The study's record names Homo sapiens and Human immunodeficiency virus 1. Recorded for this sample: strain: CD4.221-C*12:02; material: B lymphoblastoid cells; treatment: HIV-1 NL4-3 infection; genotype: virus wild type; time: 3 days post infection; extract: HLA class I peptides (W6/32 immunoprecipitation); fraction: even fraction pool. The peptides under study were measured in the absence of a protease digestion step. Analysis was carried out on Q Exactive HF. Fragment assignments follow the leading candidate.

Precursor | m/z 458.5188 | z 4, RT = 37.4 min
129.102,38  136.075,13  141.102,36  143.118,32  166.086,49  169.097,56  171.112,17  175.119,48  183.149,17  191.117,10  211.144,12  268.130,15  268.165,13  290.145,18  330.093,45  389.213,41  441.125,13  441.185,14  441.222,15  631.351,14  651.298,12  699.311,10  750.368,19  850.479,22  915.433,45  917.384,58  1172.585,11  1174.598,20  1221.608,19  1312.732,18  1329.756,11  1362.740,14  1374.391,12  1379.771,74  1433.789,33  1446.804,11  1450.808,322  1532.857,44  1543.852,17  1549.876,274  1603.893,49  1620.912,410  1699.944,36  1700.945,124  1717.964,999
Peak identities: {"y1": 175.119, "y2": 290.145, "y3": 389.213, "y5": 631.351, "y11": 1379.771, "y12": 1450.808, "y13": 1549.876, "y14": 1620.912, "y15": 1717.964, "b2": 211.144, "y11-NH3": 1362.740, "y12-NH3": 1433.789, "y13-NH3": 1532.857, "y14-NH3": 1603.893, "y15-H2O": 1699.944, "y15-NH3": 1700.945, "y15-H2O++": 850.479, "a2": 183.149, "int. PA-CO": 141.102, "int. AV-CO": 143.118, "int. PA": 169.097, "int. AV": 171.112, "int. PAV": 268.165, "imm Y": 136.075}
Putative IDs:
1. LPAVASKRYLTNKVDR [0.99]
Calculated monoisotopic mass: 1830.0476 Da; Precursor error: -0.8 ppm; Matched intensity: 85%; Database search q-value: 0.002; From protein: Phosphoribosylformylglycinamidine synthase (PFAS, O15067); Location: 671-686